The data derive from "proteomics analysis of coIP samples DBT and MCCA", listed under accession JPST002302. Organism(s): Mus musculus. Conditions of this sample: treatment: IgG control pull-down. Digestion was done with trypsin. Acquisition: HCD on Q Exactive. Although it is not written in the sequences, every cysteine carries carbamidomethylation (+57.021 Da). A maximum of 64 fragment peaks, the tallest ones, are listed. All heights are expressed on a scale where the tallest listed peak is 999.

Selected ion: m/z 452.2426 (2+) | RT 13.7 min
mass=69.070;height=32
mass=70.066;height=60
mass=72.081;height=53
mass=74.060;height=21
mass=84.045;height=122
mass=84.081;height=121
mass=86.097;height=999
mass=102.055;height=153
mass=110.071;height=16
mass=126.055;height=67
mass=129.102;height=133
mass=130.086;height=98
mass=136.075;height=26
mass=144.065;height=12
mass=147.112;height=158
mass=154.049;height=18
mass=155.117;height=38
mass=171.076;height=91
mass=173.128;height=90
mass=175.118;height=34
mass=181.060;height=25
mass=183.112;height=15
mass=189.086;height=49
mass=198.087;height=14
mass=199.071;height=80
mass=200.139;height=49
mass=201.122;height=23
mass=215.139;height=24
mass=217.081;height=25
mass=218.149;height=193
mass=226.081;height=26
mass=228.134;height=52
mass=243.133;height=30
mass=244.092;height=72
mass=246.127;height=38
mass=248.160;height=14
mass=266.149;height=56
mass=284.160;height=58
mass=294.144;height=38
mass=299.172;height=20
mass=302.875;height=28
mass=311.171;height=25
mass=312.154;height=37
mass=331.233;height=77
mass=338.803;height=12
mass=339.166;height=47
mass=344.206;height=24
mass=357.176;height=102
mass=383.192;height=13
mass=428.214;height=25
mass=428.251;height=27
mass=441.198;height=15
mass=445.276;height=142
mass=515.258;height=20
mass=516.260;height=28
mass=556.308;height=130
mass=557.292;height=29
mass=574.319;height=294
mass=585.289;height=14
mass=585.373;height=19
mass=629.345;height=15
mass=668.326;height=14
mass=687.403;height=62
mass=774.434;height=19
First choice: ESIENLAK, high, 99%
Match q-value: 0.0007; Source protein: Nidogen-1 (Nid1, P10493); Measured neutral mass: 902.471 Da
Peak identities: immonium E-H2O 84.045; immonium K-NH3 84.081; immonium L/I 86.097; a1 102.055; y1-H2O 129.102; y1-NH3 130.086; y1 147.112; a2 189.086; b2-H2O 199.071; y2-H2O 200.139; y2-NH3 201.122; int(IE-CO) 215.139; b2 217.081; y2 218.149; int(EN-H2O) 226.081; int(NL) 228.134; int(IE) 243.133; int(EN) 244.092; int(NLA) 299.172; b3-H2O 312.154; y3 331.233; int(IEN-H2O) 339.166; y6 2+ 344.206; int(IEN) 357.176; int(ENLA) 428.214; y4-NH3 428.251; b4-H2O 441.198; y4 445.276; y5-H2O 556.308; y5-NH3 557.292; y5 574.319; b6-H2O 668.326; y6 687.403; y7 774.434